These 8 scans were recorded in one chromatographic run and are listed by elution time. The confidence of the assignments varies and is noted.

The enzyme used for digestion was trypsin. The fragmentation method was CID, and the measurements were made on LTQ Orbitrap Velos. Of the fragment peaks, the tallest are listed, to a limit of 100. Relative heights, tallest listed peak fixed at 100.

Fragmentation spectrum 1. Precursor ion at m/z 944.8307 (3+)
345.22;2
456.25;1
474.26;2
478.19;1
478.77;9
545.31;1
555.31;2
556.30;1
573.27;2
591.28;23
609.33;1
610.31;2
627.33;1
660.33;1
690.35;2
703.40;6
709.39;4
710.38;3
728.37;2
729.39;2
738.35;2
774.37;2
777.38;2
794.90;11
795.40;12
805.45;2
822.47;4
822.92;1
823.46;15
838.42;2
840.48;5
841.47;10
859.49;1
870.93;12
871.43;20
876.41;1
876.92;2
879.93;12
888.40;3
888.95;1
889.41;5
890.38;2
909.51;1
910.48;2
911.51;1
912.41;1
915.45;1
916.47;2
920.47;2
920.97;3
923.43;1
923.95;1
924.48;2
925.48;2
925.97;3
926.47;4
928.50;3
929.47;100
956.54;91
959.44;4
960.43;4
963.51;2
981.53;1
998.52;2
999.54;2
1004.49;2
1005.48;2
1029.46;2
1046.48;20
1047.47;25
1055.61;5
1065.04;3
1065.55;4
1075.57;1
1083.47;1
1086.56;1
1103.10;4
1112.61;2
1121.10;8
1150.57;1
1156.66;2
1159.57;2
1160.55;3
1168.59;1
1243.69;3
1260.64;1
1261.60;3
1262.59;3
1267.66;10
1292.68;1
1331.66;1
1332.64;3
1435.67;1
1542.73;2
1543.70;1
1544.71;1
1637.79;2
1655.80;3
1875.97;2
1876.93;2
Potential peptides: {"SGGEFIPSMVLEDLISTVPGVGEVAVTK picked at isotope +1": "90%"}
Mods: none | Matched intensity: 27% | Bond coverage: 9 of 27 | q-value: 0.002 | Precursor neutral mass: 2831.470 Da (M+1 peak)
Fragment matches: b(5) at 478.19, y(10)^2 at 478.77, b(6)-H2O at 573.27, b(6) at 591.28, y(7) at 703.40, y(9) at 859.49, y(10) at 956.54, b(10) at 1005.48, y(11) at 1055.61, y(22)^2 at 1121.10, y(12) at 1156.66, y(13) at 1243.69

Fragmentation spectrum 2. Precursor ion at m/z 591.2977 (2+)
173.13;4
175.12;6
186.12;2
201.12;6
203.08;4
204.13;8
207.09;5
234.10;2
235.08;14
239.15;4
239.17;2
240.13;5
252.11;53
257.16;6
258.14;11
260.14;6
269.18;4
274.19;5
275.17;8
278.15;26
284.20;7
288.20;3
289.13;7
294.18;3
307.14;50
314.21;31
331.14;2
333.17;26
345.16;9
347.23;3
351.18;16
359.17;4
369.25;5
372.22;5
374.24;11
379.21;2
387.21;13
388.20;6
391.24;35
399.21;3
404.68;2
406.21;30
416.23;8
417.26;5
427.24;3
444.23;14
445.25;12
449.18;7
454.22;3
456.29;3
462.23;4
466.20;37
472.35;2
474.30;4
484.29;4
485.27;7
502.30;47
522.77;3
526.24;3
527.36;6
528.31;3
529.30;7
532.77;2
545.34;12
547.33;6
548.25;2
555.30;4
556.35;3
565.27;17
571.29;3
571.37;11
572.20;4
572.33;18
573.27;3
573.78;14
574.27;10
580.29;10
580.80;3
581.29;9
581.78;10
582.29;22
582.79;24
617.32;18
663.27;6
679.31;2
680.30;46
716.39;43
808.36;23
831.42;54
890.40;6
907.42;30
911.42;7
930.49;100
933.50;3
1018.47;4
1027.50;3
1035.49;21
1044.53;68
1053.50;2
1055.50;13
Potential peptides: {"HNVDVN[+0.9840]QVQK": "99%"}
Mods: deamidation on N6 | Error: -2.4 ppm | Matched intensity: 58% | Bond coverage: 9 of 9 | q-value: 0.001 | Precursor neutral mass: 1180.581 Da
Fragment matches: b(2)-H2O at 234.10, b(2)-NH3 at 235.08, b(2) at 252.11, y(2)-H2O at 257.16, y(2)-NH3 at 258.14, y(2) at 275.17, b(3)-H2O at 333.17, b(3) at 351.18, y(3) at 374.24, b(7)^2 at 404.68, b(4)-NH3 at 449.18, b(8)^2 at 454.22, b(4) at 466.20, y(4)-H2O at 484.29, y(4)-NH3 at 485.27, y(4) at 502.30, y(9)^2 at 522.77, b(5)-NH3 at 548.25, b(5) at 565.27, precursor-H2O^2 at 582.29, precursor-NH3^2 at 582.79, y(5) at 617.32, b(6)-NH3 at 663.27, b(6) at 680.30, y(6) at 716.39, b(7) at 808.36, y(7) at 831.42, b(8)-NH3 at 890.40, b(8) at 907.42, y(8) at 930.49, y(9)-NH3 at 1027.50, b(9) at 1035.49, y(9) at 1044.53

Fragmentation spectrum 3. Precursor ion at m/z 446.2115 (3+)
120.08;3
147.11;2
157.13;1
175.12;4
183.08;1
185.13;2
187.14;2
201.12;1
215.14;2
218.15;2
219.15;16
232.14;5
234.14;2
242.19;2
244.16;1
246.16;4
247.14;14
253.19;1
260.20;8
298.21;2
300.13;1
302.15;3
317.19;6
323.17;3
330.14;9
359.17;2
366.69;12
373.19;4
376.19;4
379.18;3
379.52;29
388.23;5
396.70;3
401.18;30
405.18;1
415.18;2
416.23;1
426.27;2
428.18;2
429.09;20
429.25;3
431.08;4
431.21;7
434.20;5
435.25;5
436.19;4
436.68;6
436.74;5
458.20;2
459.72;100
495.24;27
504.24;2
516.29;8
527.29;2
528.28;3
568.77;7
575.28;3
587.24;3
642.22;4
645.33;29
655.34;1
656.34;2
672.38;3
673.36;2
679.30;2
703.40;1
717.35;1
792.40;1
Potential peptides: {"EAFAGESQ[+0.9840]ANRR": "70%", "EAFAGESQAN[+0.9840]RR": "30%"}
Precursor neutral mass: 1335.613 Da
Fragment matches for the leading candidate: Imm-F at 120.08, y(1) at 175.12, b(2)-H2O at 183.08, b(3)-H2O at 330.14, y(6)^2 at 366.69, y(10)^3 at 379.52, b(4)-H2O at 401.18, y(7)^2 at 431.21, b(5)-H2O at 458.20, y(8)^2 at 459.72, y(9)^2 at 495.24, y(10)^2 at 568.77, b(6)-H2O at 587.24

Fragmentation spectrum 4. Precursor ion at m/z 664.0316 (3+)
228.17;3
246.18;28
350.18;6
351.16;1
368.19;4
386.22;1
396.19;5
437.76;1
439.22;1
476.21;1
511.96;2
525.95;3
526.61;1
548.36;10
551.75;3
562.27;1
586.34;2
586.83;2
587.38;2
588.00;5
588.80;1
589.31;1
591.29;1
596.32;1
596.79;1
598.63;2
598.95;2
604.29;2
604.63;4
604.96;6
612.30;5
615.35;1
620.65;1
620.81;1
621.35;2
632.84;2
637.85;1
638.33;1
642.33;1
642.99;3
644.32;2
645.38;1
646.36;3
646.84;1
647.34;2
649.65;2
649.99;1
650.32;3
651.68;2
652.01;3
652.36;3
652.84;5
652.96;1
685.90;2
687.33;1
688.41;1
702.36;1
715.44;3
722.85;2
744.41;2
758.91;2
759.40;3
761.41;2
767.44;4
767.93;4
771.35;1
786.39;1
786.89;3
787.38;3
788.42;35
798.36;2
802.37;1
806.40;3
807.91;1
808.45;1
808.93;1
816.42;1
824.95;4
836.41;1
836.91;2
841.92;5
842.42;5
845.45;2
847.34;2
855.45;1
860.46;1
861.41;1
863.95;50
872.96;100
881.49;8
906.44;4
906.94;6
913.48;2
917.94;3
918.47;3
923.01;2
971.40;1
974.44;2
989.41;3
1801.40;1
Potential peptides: {"EVLDYAKKN[+0.9840]NVQIIDVK": "60%", "EVLDYAKKNN[+0.9840]VQIIDVK": "35%"}
Precursor neutral mass: 1989.073 Da
Fragment matches for the leading candidate: y(2)-H2O at 228.17, y(2) at 246.18, b(4)-H2O at 439.22, y(10)^2 at 586.34, y(5) at 587.38, y(15)^3 at 588.00, b(10)^2 at 588.80, b(11)^2 at 638.33, y(12)^2 at 685.90, b(12)^2 at 702.36, y(6) at 715.44, b(13)^2 at 758.91, b(13)^2 isotope at 759.40, y(13)^2 at 767.44, y(14)-NH3^2 at 816.42, y(14)^2 at 824.95, b(15)-H2O^2 at 863.95, b(15)^2 at 872.96, y(15)^2 at 881.49, b(16)-H2O^2 at 913.48

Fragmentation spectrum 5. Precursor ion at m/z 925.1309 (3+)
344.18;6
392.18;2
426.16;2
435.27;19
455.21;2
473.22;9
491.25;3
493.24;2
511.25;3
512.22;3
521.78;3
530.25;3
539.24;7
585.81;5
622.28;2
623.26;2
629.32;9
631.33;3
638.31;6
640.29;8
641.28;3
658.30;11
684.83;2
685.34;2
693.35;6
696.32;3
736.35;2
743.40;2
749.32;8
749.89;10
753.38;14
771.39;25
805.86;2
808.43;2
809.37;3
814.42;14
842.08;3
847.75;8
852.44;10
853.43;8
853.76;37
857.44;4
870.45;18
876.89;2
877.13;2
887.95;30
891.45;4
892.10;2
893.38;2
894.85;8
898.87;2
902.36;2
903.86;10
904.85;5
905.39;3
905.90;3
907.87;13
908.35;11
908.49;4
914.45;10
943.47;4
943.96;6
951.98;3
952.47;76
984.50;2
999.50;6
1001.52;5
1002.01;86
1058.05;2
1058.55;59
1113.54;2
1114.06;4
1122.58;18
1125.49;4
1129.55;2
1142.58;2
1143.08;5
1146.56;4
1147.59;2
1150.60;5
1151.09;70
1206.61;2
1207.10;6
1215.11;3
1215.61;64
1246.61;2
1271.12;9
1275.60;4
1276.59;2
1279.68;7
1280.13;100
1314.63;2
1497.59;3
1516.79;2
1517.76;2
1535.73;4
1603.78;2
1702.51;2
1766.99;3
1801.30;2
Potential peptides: {"TLEEGQLVEFEIQSGAKGPQ[+0.9840]AANVQ[+0.9840]K": "50%", "TLEEGQLVEFEIQSGAKGPQ[+0.9840]AAN[+0.9840]VQK": "40%", "TLEEGQLVEFEIQSGAKGPQAAN[+0.9840]VQ[+0.9840]K": "10%"}
Precursor neutral mass: 2772.371 Da
Fragment matches for the leading candidate: b(3) at 344.18, b(4)-H2O at 455.21, b(4) at 473.22, y(10)^2 at 521.78, y(12)^2 at 585.81, y(13)^2 at 629.32, y(6) at 631.33, b(6)-H2O at 640.29, b(6) at 658.30, y(14)^2 at 693.35, y(15)^2 at 749.89, b(7)-H2O at 753.38, b(7) at 771.39, y(16)^2 at 814.42, b(8)-H2O at 852.44, b(8)-NH3 at 853.43, y(24)^3 at 853.76, y(8) at 857.44, b(8) at 870.45, y(17)^2 at 887.95, y(25)^3 at 891.45, y(9) at 914.45, y(18)-H2O^2 at 943.47, y(18)-NH3^2 at 943.96, y(18)^2 at 952.47, b(9) at 999.50, y(19)^2 at 1002.01, y(20)^2 at 1058.55, y(21)-NH3^2 at 1114.06, y(21)^2 at 1122.58, b(10)-NH3 at 1129.55, y(22)-NH3^2 at 1142.58, b(22)^2 at 1143.08, b(10) at 1146.56, y(22)^2 at 1151.09, y(23)-H2O^2 at 1206.61, y(23)-NH3^2 at 1207.10, y(23)^2 at 1215.61, y(24)-H2O^2 at 1271.12, b(11) at 1275.60, y(24)^2 at 1280.13, b(14) at 1603.78

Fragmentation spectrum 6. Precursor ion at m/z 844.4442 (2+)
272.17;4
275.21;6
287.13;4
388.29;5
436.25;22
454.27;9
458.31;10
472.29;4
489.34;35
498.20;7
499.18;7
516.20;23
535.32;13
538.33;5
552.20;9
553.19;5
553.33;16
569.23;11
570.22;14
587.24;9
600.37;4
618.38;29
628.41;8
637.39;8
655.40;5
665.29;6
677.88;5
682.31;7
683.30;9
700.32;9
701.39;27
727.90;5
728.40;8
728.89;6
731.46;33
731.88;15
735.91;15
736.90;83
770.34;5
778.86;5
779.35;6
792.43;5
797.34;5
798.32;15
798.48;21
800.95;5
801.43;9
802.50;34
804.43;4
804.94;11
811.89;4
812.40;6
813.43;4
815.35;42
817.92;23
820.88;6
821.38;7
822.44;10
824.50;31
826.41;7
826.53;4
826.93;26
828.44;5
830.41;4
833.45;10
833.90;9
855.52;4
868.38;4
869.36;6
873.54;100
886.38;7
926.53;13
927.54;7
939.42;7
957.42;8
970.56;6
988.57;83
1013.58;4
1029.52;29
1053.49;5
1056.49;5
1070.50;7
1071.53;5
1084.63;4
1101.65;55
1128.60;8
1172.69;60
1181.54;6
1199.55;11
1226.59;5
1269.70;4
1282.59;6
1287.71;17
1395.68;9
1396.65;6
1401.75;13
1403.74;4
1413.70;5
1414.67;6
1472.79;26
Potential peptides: {"SQANDALN[+0.9840]AALETIKK": "99%"}
Mods: deamidation on N8 | Error: -2.9 ppm | Matched intensity: 65% | Bond coverage: 13 of 15 | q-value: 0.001 | Precursor neutral mass: 1686.874 Da
Fragment matches: y(2) at 275.21, b(3) at 287.13, y(3) at 388.29, y(4) at 489.34, b(5)-H2O at 498.20, b(5)-NH3 at 499.18, b(5) at 516.20, b(6)-H2O at 569.23, b(6)-NH3 at 570.22, b(6) at 587.24, y(5)-H2O at 600.37, y(5) at 618.38, b(7)-H2O at 682.31, b(7)-NH3 at 683.30, b(7) at 700.32, y(13)^2 at 701.39, y(14)-H2O^2 at 727.90, y(14)-H2O^2 isotope at 728.40, y(6) at 731.46, y(14)^2 at 736.90, b(8)-H2O at 797.34, b(8)-NH3 at 798.32, y(7) at 802.50, b(8) at 815.35, y(8)-H2O at 855.52, b(9)-H2O at 868.38, b(9)-NH3 at 869.36, y(8) at 873.54, b(9) at 886.38, b(10)-H2O at 939.42, b(10) at 957.42, y(9)-H2O at 970.56, y(9) at 988.57, b(11)-NH3 at 1053.49, b(11) at 1070.50, y(10)-NH3 at 1084.63, y(10) at 1101.65, y(11) at 1172.69, b(12)-H2O at 1181.54, b(12) at 1199.55, y(12)-H2O at 1269.70, b(13)-H2O at 1282.59, y(12) at 1287.71, b(14)-H2O at 1395.68, b(14)-NH3 at 1396.65, y(13) at 1401.75, b(14) at 1413.70, y(14) at 1472.79

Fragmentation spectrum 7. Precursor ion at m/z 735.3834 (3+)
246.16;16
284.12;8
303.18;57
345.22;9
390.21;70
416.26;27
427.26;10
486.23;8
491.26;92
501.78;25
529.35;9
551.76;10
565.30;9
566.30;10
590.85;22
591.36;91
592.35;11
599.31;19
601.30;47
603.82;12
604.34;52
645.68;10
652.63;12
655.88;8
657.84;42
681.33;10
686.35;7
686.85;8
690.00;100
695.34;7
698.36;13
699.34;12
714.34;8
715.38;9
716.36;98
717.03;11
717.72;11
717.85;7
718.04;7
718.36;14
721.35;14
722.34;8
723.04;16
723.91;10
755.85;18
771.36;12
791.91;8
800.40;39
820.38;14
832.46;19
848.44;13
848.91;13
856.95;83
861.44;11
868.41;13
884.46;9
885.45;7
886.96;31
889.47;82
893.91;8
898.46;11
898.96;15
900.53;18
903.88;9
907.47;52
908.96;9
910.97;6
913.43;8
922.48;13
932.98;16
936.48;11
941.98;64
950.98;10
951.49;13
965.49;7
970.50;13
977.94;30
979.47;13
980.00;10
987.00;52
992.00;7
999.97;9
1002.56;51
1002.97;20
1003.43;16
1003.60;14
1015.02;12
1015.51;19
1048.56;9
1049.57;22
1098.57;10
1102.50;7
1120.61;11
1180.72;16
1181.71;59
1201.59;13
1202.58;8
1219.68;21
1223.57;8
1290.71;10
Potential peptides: {"QTLEMISQNGVLGDLITSGAR picked at isotope +1": "99%"}
Mods: none | Matched intensity: 28% | Bond coverage: 9 of 20 | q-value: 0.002 | Precursor neutral mass: 2203.128 Da (M+1 peak)
Fragment matches: y(2) at 246.16, y(3) at 303.18, y(4) at 390.21, y(5) at 491.26, y(10)^2 at 501.78, y(6) at 604.34, b(6)-H2O at 698.36, b(6)-NH3 at 699.34, b(6) at 716.36, y(8) at 832.46, y(9) at 889.47, y(10) at 1002.56, b(11) at 1201.59

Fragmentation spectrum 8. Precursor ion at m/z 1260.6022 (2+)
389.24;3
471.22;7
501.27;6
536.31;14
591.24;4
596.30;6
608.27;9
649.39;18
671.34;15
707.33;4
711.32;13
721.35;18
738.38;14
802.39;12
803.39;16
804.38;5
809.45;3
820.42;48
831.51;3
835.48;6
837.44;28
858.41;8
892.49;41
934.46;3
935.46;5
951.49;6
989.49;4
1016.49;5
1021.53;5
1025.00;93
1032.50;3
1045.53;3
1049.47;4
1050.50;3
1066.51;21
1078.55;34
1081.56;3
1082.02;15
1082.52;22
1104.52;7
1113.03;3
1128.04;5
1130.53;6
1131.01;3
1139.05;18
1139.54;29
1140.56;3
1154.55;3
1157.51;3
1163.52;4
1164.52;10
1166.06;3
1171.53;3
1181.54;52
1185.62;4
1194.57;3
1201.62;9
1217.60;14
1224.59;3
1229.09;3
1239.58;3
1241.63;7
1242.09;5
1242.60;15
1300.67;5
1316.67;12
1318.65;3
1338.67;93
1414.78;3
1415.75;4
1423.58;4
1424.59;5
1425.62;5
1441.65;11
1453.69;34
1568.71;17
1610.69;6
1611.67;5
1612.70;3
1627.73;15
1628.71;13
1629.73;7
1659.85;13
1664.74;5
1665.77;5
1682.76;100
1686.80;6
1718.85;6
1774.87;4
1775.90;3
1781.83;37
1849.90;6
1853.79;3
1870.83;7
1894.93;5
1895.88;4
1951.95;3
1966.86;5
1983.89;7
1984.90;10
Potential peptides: {"IENNPGLVNDDPYGEGWLFELK picked at isotope +1": "99%"}
Mods: none | Matched intensity: 74% | Bond coverage: 17 of 21 | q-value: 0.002 | Precursor neutral mass: 2519.190 Da (M+1 peak)
Fragment matches: y(3) at 389.24, b(4) at 471.22, y(4) at 536.31, b(6)-NH3 at 608.27, y(5) at 649.39, b(7)-NH3 at 721.35, b(7) at 738.38, a(8) at 809.45, b(8)-NH3 at 820.42, y(6) at 835.48, b(8) at 837.44, y(7) at 892.49, b(9)-NH3 at 934.46, b(9)-NH3 isotope at 935.46, b(9) at 951.49, y(18)-NH3^2 at 1016.49, y(8) at 1021.53, y(18)^2 at 1025.00, b(10) at 1066.51, y(9) at 1078.55, y(19)^2 at 1082.02, y(19)^2 isotope at 1082.52, y(20)-NH3^2 at 1130.53, y(20)^2 at 1139.05, y(20)^2 isotope at 1139.54, b(11)-H2O at 1163.52, b(11)-NH3 at 1164.52, b(11) at 1181.54, y(10)-NH3 at 1224.59, y(11) at 1338.67, b(13) at 1441.65, y(12) at 1453.69, y(13) at 1568.71, b(15)-NH3 at 1610.69, b(15) at 1627.73, y(14)-H2O at 1664.74, y(14) at 1682.76, y(15) at 1781.83, b(17)-NH3 at 1853.79, b(17) at 1870.83, y(16) at 1894.93, y(17) at 1951.95, b(18)-NH3 at 1966.86, b(18) at 1983.89, b(18) isotope at 1984.90